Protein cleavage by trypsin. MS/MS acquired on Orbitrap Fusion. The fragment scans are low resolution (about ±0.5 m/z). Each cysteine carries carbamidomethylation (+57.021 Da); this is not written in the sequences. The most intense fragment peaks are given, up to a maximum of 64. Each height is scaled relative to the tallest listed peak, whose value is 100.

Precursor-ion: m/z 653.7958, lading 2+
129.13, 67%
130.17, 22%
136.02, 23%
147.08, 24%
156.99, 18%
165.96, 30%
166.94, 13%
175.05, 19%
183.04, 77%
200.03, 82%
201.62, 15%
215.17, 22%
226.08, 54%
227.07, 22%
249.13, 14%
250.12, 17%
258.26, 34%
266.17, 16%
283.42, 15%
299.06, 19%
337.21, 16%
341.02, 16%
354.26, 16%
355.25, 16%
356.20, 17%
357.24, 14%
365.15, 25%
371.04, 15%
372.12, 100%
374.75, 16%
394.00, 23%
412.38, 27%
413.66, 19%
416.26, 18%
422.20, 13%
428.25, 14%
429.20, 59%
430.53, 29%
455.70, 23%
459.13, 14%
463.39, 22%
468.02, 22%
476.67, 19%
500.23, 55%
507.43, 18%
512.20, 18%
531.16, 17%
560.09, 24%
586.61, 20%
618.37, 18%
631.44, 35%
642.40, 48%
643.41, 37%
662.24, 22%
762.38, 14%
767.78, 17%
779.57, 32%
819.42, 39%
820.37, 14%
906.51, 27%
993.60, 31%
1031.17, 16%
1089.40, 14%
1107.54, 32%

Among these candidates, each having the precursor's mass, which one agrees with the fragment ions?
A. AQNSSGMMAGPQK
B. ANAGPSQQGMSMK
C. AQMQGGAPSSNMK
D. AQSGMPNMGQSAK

AQNSSGMMAGPQK, candidate A.

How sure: 99%
Assignments: {"372.12": "y3", "200.03": "b2", "183.04": "b2-17", "129.13": "y1-18", "429.20": "y4", "500.23": "y5", "819.42": "y8", "631.44": "y6", "1107.54": "y11", "993.60": "y10", "906.51": "y9", "147.08": "y1", "618.37": "y12^2", "354.26": "y3-18", "820.37": "y8 isotope", "762.38": "y7"}